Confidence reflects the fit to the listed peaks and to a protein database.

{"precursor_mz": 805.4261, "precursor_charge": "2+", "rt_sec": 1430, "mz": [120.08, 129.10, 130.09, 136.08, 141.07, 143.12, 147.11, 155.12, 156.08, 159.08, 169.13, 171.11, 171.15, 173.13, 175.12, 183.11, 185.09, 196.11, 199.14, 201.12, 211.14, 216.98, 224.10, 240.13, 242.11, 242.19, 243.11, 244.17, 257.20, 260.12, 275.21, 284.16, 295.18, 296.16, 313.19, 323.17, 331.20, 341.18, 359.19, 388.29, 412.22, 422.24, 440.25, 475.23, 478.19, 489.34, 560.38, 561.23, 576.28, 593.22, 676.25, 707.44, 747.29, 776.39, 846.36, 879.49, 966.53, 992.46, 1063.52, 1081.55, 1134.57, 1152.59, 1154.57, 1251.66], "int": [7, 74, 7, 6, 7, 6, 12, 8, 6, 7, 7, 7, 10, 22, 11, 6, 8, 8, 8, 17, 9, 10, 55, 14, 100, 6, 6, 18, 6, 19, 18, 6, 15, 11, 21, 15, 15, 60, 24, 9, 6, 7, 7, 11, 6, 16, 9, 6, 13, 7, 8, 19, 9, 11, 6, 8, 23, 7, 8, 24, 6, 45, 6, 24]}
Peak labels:
147.11,y1 +K
275.21,y2 +K
388.29,y3 +I
489.34,y4 +T
560.38,y5 +A
707.44,y6 +F
879.49,y8 +GD
440.25,y8²⁺
966.53,y9 +S
1081.55,y10 +D
1152.59,y11 +A
1251.66,y12 +V
159.08,b2 +GT
260.12,b3 +T
359.19,b4 +V
129.10,y1-H2O
130.09,y1-NH3
257.20,y2-H2O
1134.57,y11-H2O
141.07,b2-H2O
242.11,b3-H2O
341.18,b4-H2O
331.20,a4
143.12,int(VA-CO)
171.11,int(VA)
171.15,int(VV-CO)
173.13,int(TV-CO)
183.11,int(TV-H2O)
199.14,int(VV)
201.12,int(TV)
242.19,int(IK)
120.08,immonium F
Proposed peptide: GTTVVADSGDFATIKK [99%]
Chemical formula: C70H116N18O25
Precursor mass error: +1.1 ppm
Cleavages seen: 13 of 15
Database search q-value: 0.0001
Precursor neutral mass: 1608.838 Da
Specificity: one end was not made by the enzyme

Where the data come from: Recorded for this sample: organism: Alternaria alternata; material: resting conidia. Digestion protease: trypsin. Spectra from Q Exactive.